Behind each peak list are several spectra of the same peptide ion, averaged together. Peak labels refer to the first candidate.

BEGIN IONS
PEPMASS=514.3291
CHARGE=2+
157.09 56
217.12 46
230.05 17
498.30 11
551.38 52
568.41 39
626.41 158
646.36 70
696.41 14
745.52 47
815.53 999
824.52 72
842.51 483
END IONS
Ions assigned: 815.53 = y8, 551.38 = b6-NH3, 568.41 = b6
First choice: VLAVANVITK
Conf.: 0.60
Other contenders: anything else [0.40]

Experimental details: Sample source (organism): Escherichia coli. Ion dissociation was performed by HCD. Expect fragment mass errors of up to 0.5 m/z.